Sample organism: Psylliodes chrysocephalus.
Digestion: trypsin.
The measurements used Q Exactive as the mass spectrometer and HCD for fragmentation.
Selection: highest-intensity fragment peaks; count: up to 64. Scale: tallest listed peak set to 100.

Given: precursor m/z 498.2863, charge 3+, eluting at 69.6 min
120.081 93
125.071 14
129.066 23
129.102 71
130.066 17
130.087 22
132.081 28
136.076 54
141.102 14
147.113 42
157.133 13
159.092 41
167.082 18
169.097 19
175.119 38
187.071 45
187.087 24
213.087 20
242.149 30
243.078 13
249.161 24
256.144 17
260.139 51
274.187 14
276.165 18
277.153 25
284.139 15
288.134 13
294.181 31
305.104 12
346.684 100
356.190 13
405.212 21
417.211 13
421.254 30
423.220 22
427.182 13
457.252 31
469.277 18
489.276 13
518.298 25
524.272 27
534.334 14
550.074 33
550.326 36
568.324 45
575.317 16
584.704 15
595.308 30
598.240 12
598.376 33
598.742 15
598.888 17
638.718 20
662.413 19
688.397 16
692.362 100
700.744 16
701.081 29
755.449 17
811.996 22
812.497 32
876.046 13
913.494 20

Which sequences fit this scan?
{"LYIQLGLPATFEK": "probable"}

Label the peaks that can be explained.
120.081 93 immonium F
125.071 14 unknown
129.066 23 unknown
129.102 71 y(1)-18
130.066 17 y(2)-17^2
130.087 22 y(1)-17
132.081 28 unknown
136.076 54 immonium Y
141.102 14 unknown
147.113 42 y(1)
157.133 13 unknown
159.092 41 unknown
167.082 18 unknown
169.097 19 unknown
175.119 38 unknown
187.071 45 unknown
187.087 24 unknown
213.087 20 unknown
242.149 30 unknown
243.078 13 unknown
249.161 24 a(2)
256.144 17 unknown
260.139 51 unknown
274.187 14 unknown
276.165 18 unknown
277.153 25 b(2)
284.139 15 unknown
288.134 13 unknown
294.181 31 unknown
305.104 12 unknown
346.684 100 y(6)^2
356.190 13 unknown
405.212 21 y(3)-18
417.211 13 int. PATF
421.254 30 unknown
423.220 22 y(3)
427.182 13 unknown
457.252 31 unknown
469.277 18 unknown
489.276 13 unknown
518.298 25 b(4)
524.272 27 y(4)
534.334 14 unknown
550.074 33 unknown
550.326 36 unknown
568.324 45 unknown
575.317 16 unknown
584.704 15 unknown
595.308 30 y(5)
598.240 12 unknown
598.376 33 unknown
598.742 15 unknown
598.888 17 unknown
638.718 20 unknown
662.413 19 unknown
688.397 16 b(6)
692.362 100 y(6)
700.744 16 unknown
701.081 29 unknown
755.449 17 unknown
811.996 22 unknown
812.497 32 unknown
876.046 13 unknown
913.494 20 unknown

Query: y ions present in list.
y1, y3, y4, y5 and y6.